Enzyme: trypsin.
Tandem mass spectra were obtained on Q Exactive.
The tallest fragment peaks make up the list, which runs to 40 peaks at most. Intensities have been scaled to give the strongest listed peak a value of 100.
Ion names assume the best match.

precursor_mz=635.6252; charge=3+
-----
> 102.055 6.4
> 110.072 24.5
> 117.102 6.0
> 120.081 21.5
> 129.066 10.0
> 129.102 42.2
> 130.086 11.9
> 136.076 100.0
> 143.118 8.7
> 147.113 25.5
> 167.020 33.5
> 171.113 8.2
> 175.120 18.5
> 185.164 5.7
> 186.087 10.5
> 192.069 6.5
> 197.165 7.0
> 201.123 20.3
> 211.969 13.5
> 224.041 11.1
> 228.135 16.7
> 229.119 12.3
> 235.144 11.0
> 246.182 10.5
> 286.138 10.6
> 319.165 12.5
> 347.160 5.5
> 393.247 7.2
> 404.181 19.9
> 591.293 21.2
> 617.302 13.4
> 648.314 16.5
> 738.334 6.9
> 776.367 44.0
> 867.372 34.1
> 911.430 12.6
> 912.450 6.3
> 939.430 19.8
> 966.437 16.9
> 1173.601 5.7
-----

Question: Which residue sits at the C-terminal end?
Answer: Residue: lysine (K).

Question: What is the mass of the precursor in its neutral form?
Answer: The neutral mass is 1903.854 Da, from (m/z − 1.00728) × 3.

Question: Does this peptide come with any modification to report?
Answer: No, nothing to report.

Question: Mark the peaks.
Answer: 136.076: imm(Y) | 776.367: b7 | 129.102: y1-H2O | 867.372: y7 | 147.113: y1 | 120.081: imm(F) | 591.293: b5 | 201.123: int(VE-CO) | 939.430: b8 | 966.437: y8 | 648.314: b6 | 229.119: int(VE) | 130.086: y1-NH3 | 246.182: y2 | 186.087: int(GQ) | 129.066: int(AG) | 393.247: y3 | 738.334: y6 | 102.055: imm(E)

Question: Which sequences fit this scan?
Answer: RFDTAGQYVEDDDFVK (prob. 0.99)

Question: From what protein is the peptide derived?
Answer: Putative ribosomal RNA large subunit methyltransferase YwbD (ywbD, P39587), residues 159 to 174.

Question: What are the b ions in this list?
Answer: b5, b6, b7 and b8.